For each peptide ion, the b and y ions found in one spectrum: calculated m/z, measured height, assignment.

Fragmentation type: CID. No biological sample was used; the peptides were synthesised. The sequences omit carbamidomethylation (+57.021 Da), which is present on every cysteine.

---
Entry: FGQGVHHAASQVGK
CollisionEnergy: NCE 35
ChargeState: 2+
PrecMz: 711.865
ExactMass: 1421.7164
MZ: [204.13, 205.10, 303.20, 333.16, 382.19, 390.18, 399.22, 417.70, 431.26, 453.22, 467.75, 489.25, 517.28, 518.29, 545.79, 560.77, 589.33, 609.82, 610.30, 626.30, 638.81, 660.37, 763.36, 797.43, 834.40, 905.44, 934.49, 992.47, 1033.55, 1090.58, 1120.53, 1219.60, 1275.66, 1276.62]
intensity: [2, 1, 8, 4, 1, 3, 1, 2, 4, 4, 5, 3, 3, 13, 13, 21, 16, 18, 28, 28, 100, 21, 16, 39, 16, 23, 50, 4, 5, 9, 14, 24, 2, 15]
assignment: ["y2", "b2", "y3", "b3", "b7^2+", "b4", "y8^2+", "b8^2+", "y4", "b9^2+", "y9^2+", "b5", "y10^2+", "y5", "y11^2+", "b11^2+", "y6", "y12^2+", "b12^2+", "b6", "b13^2+", "y7", "b7", "y8", "b8", "b9", "y9", "b10", "y10", "y11", "b11", "b12", "y13", "b13"]

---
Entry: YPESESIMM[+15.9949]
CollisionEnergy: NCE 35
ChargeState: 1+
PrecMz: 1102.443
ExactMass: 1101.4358
MZ: [390.17, 410.18, 477.20, 497.21, 606.24, 626.25, 693.27, 713.28, 806.36, 842.33, 937.40, 939.38]
intensity: [11, 1, 12, 8, 41, 4, 35, 17, 100, 5, 66, 16]
assignment: ["b3", "y3", "b4", "y4", "b5", "y5", "b6", "y6", "b7", "y7", "b8", "y8"]

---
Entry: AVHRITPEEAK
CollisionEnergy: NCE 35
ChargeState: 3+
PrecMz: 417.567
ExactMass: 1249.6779
MZ: [147.11, 171.11, 174.10, 218.15, 232.64, 287.15, 289.18, 308.17, 337.67, 339.71, 347.19, 388.23, 394.21, 452.75, 464.27, 472.26, 476.24, 517.27, 540.79, 552.79, 573.29, 577.36, 590.33, 674.34, 678.40, 787.42, 904.50, 1033.54]
intensity: [2, 5, 1, 6, 3, 6, 4, 2, 2, 21, 2, 1, 8, 2, 2, 7, 1, 15, 100, 9, 17, 2, 3, 2, 5, 1, 1, 1]
assignment: ["y1", "b2", "y3^2+", "y2", "b4^2+", "y5^2+", "b5^2+", "b3", "y6^2+", "b6^2+", "y3", "b7^2+", "y7^2+", "b8^2+", "b4", "y8^2+", "y4", "b9^2+", "y9^2+", "b10^2+", "y5", "b5", "y10^2+", "y6", "b6", "y7", "b8", "b9"]

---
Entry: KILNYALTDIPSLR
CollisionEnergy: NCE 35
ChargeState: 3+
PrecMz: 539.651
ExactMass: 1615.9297
MZ: [175.12, 188.12, 235.16, 236.65, 242.19, 288.20, 293.19, 316.69, 350.70, 352.21, 355.27, 375.24, 401.23, 408.75, 457.77, 459.28, 469.31, 472.29, 493.29, 516.79, 573.33, 585.37, 621.86, 631.84, 632.38, 665.37, 688.38, 700.40, 703.41, 721.92, 744.92, 801.45, 816.50, 914.53, 917.55, 985.57, 1032.57, 1145.66, 1148.63]
intensity: [1, 1, 1, 13, 1, 1, 2, 1, 1, 4, 1, 4, 9, 5, 2, 10, 2, 100, 1, 24, 78, 9, 1, 1, 3, 1, 1, 12, 9, 1, 1, 8, 8, 2, 2, 1, 15, 4, 1]
assignment: ["y1", "y3^2+", "b4^2+", "y4^2+", "b2", "y2", "y5^2+", "b5^2+", "y6^2+", "b6^2+", "b3", "y3", "y7^2+", "b7^2+", "y8^2+", "b8^2+", "b4", "y4", "y9^2+", "b9^2+", "b10^2+", "y5", "b11^2+", "y11^2+", "b5", "b12^2+", "y12^2+", "y6", "b6", "b13^2+", "y13^2+", "y7", "b7", "y8", "b8", "y9", "b9", "b10", "y10"]

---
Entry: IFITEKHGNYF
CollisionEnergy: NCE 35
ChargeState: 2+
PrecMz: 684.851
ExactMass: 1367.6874
MZ: [261.16, 319.14, 329.15, 374.24, 383.19, 435.25, 443.19, 475.29, 498.23, 500.21, 520.78, 554.77, 602.31, 604.33, 628.31, 637.27, 732.43, 765.37, 869.49, 894.41, 926.51, 995.46, 1040.55, 1108.54, 1203.62, 1255.61]
intensity: [46, 1, 15, 10, 2, 2, 3, 7, 19, 3, 13, 100, 73, 8, 46, 29, 3, 37, 3, 28, 12, 77, 14, 46, 2, 2]
assignment: ["b2", "y5^2+", "y2", "b3", "y6^2+", "b7^2+", "y3", "b4", "y8^2+", "y4", "b9^2+", "y9^2+", "b10^2+", "b5", "y10^2+", "y5", "b6", "y6", "b7", "y7", "b8", "y8", "b9", "y9", "b10", "y10"]

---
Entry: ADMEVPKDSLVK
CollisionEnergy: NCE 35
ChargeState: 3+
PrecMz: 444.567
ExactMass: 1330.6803
MZ: [147.11, 180.14, 187.07, 246.18, 281.17, 318.11, 345.21, 359.27, 386.19, 393.74, 443.27, 443.70, 446.30, 487.22, 507.80, 546.22, 561.32, 573.32, 630.83, 643.28, 689.42, 786.47, 885.54, 886.40, 1086.51]
intensity: [1, 1, 7, 1, 1, 1, 1, 1, 2, 7, 1, 1, 1, 1, 7, 1, 1, 100, 33, 1, 1, 1, 1, 1, 1]
assignment: ["y1", "y3^2+", "b2", "y2", "y5^2+", "b3", "y6^2+", "y3", "b7^2+", "y7^2+", "y8^2+", "b8^2+", "y4", "b9^2+", "y9^2+", "b5", "y5", "y10^2+", "y11^2+", "b6", "y6", "y7", "y8", "b8", "b10"]

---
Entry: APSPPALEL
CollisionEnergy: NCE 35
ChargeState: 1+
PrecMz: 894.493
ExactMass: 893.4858
MZ: [256.13, 261.14, 353.18, 374.23, 445.27, 450.23, 521.27, 542.32, 634.36, 639.37, 726.40, 763.40, 823.46]
intensity: [1, 1, 3, 1, 1, 6, 5, 6, 24, 100, 15, 24, 3]
assignment: ["b3", "y2", "b4", "y3", "y4", "b5", "b6", "y5", "b7", "y6", "y7", "b8", "y8"]

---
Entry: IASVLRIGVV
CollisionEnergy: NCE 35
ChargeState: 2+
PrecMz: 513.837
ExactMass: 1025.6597
MZ: [185.13, 217.15, 272.16, 272.18, 274.18, 371.23, 377.25, 378.26, 387.26, 405.76, 421.78, 455.30, 457.30, 484.31, 543.36, 640.41, 656.45, 753.50, 755.51, 810.52, 842.55, 909.59, 913.58]
intensity: [17, 10, 5, 5, 3, 8, 1, 1, 18, 4, 12, 100, 2, 10, 24, 25, 43, 15, 9, 23, 75, 18, 6]
assignment: ["b2", "y2", "b3", "y5^2+", "y3", "b4", "b7^2+", "y7^2+", "y4", "b8^2+", "y8^2+", "b9^2+", "y9^2+", "b5", "y5", "b6", "y6", "b7", "y7", "b8", "y8", "b9", "y9"]

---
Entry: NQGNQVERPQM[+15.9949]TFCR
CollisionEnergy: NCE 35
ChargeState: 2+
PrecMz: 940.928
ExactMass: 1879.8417
MZ: [300.13, 335.15, 414.17, 478.21, 482.22, 512.25, 542.23, 556.26, 576.28, 583.27, 620.78, 641.30, 649.80, 670.32, 700.32, 730.30, 734.35, 770.34, 791.37, 819.88, 853.87, 858.36, 883.91, 926.44, 955.41, 1023.50, 1111.51, 1151.56, 1240.56, 1298.59, 1339.62, 1399.64, 1546.71, 1706.74]
intensity: [5, 5, 9, 6, 34, 17, 15, 59, 11, 19, 7, 21, 10, 6, 8, 12, 23, 65, 10, 40, 17, 34, 25, 100, 53, 6, 90, 20, 5, 11, 1, 7, 10, 19]
assignment: ["b3", "y2", "b4", "y7^2+", "y3", "b9^2+", "b5", "y8^2+", "b10^2+", "y4", "y9^2+", "b6", "b11^2+", "y10^2+", "b12^2+", "y5", "y11^2+", "b7", "y12^2+", "y13^2+", "b14^2+", "y6", "y14^2+", "b8", "y7", "b9", "y8", "b10", "y9", "b11", "y10", "b12", "b13", "b14"]